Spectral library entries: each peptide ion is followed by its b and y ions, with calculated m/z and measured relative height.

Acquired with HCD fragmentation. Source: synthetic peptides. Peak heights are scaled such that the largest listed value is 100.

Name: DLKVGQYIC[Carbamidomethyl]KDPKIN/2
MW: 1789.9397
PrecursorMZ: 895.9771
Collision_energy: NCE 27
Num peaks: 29
133.061 2 y1
229.118 3 b2
246.145 5 y2
357.213 7 b3
374.240 4 y3
456.282 24 b4
471.293 100 y4
513.303 4 b5
586.320 3 y5
641.362 5 b6
660.834 2 b11^2+
668.340 2 y11^2+
709.361 2 b12^2+
714.414 2 y6
717.874 8 y12^2+
773.408 46 b13^2+
781.922 14 y13^2+
804.425 5 b7
829.950 76 b14^2+
838.464 20 y14^2+
874.445 12 y7
917.509 7 b8
987.529 6 y8
1077.540 3 b9
1150.593 5 y9
1205.635 8 b10
1320.662 46 b11
1335.673 12 y11
1434.741 4 y12

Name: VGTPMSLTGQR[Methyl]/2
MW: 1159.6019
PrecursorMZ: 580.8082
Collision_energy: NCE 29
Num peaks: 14
157.097 6 b2
189.135 3 y1
258.145 10 b3
374.215 8 y3
452.239 100 y8^2+
475.262 17 y4
486.238 1 b5
502.763 13 y9^2+
588.346 12 y5
675.378 55 y6
806.419 23 y7
903.472 55 y8
1004.519 2 y9
1061.541 7 y10

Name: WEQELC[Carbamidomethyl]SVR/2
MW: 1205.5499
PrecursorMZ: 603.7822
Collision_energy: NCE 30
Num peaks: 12
175.119 13 y1
261.129 4 y4^2+
274.187 5 y2
316.129 21 b2
361.219 16 y3
444.188 4 b3
446.221 4 y7^2+
521.250 36 y4
634.334 36 y5
763.377 46 y6
891.435 100 y7
1020.478 49 y8

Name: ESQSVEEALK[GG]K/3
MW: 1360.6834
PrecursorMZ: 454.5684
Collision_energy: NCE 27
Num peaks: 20
147.113 23 y1
217.082 8 b2
251.671 8 y3^2+
287.190 14 y4^2+
345.140 11 b3
351.711 4 y5^2+
389.251 89 y2
416.232 10 y6^2+
432.173 19 b4
465.766 16 y7^2+
502.335 93 y3
509.282 24 y8^2+
531.241 9 b5
573.372 100 y4
660.284 12 b6
702.414 97 y5
789.326 7 b7
831.457 91 y6
930.525 6 y7
1017.557 6 y8

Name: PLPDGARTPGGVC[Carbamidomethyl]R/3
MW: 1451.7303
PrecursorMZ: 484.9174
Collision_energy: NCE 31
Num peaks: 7
175.119 2 y1
211.144 9 b2
515.764 33 y10^2+
573.278 13 y11^2+
621.804 100 y12^2+
645.314 2 y6
678.346 5 y13^2+